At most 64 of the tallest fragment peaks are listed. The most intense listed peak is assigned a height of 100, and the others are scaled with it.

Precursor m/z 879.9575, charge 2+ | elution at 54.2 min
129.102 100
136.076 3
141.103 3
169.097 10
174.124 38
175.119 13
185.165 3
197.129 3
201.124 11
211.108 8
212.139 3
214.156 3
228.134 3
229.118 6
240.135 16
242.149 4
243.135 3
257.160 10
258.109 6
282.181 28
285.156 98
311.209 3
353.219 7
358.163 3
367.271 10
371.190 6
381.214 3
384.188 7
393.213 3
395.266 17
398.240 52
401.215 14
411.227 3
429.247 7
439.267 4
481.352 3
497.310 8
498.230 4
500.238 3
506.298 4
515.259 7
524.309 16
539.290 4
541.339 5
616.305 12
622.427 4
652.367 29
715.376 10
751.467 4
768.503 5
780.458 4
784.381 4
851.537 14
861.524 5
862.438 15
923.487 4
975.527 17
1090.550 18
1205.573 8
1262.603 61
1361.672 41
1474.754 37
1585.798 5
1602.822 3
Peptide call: [Carbamidomethyl]-VQLVGDDLFVTNPER
Estimated probability: 65%
Lower-ranked matches: [Carbamidomethyl]-VQIVGDDLFVTNPER (25%)
The sequence fits with Ile and with Leu.
Neutral mass: 1757.900 Da
Peaks accounted for (first sequence): y1 at 175.119, y3 at 401.215, y4 at 515.259, y5 at 616.305, y6 at 715.376, y7 at 862.438, y8 at 975.527, y9 at 1090.550, y10 at 1205.573, y11 at 1262.603, y12 at 1361.672, y13 at 1474.754, y14 at 1602.822, b2 at 285.156, b3 at 398.240, b4 at 497.310, b7 at 784.381, y3-NH3 at 384.188, y4-NH3 at 498.230, y14-NH3 at 1585.798, b3-NH3 at 381.214, a1 at 129.102, a2 at 257.160, VT internal at 201.124, QL-CO internal at 214.156, DL internal at 229.118, QL internal at 242.149

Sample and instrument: Sample organism: Streptomyces peucetius subsp. caesius. Protein cleavage by trypsin. Recorded with HCD fragmentation (instrument: Q Exactive HF).